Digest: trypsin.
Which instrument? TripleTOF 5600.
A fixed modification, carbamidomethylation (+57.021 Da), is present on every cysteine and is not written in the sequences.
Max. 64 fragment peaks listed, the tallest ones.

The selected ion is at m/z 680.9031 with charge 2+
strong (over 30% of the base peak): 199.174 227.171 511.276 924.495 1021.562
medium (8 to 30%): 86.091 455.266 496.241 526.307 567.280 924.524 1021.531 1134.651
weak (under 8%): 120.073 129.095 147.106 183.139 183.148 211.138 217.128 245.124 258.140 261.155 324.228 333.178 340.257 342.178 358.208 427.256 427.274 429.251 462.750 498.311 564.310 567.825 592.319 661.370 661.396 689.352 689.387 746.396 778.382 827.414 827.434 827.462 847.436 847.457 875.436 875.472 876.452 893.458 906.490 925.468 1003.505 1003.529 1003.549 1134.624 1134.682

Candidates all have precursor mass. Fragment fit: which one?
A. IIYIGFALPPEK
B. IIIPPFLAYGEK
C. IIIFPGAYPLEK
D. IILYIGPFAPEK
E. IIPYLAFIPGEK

Choice B, IIIPPFLAYGEK.

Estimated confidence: secure, 99%
Peak identities: 227.171: b2; 258.140: y2-H2O; 324.228: internal IIP; 333.178: y3; 340.257: b3; 429.251: internal PFLA; 455.266: internal IPPF; 462.750: y8 2+; 496.241: y4; 511.276: y9 2+; 526.307: internal PPFLA; 567.280: y5; 567.825: y10 2+; 592.319: internal PFLAY; 827.434: y7; 924.495: y8; 1003.529: y9-H2O; 1021.531: y9; 1134.624: y10